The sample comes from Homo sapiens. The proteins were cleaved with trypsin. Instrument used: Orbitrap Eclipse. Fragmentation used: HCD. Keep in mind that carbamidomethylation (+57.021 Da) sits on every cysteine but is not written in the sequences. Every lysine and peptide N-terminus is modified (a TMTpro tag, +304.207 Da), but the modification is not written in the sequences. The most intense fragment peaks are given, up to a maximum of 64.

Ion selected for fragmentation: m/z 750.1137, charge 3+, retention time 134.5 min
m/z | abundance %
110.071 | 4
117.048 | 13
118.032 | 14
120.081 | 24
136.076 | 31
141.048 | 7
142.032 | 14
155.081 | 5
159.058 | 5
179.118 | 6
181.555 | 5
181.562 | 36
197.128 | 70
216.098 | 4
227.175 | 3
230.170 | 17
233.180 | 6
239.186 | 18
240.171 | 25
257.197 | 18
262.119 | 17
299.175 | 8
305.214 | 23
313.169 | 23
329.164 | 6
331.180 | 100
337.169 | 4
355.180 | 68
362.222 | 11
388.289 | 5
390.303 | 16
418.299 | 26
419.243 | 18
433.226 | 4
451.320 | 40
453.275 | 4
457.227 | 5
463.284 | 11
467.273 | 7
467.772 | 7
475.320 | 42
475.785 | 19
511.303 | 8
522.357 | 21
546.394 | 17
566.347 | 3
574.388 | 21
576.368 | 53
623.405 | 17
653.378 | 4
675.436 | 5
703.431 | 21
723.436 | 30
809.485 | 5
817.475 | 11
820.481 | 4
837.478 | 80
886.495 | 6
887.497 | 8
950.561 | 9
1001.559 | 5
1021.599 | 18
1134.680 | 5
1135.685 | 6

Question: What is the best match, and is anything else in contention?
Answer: SALFNLALLYSQTAK (0.99)

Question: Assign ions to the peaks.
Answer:
* 451.320 = y(1)
* 522.357 = y(2)
* 623.405 = y(3)
* 1001.559 = y(6)
* 463.284 = b(2)
* 576.368 = b(3)
* 723.436 = b(4)
* 837.478 = b(5)
* 950.561 = b(6)
* 1021.599 = b(7)
* 1134.680 = b(8)
* 820.481 = y(5)-H2O
* 809.485 = a(5)
* 120.081 = imm F
* 136.076 = imm Y
* 305.214 = cleaved tag
* 1135.685 = b(8)+i

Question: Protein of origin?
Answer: Protein O-mannosyl-transferase TMTC3 (TMTC3, Q6ZXV5), residues 704 to 718.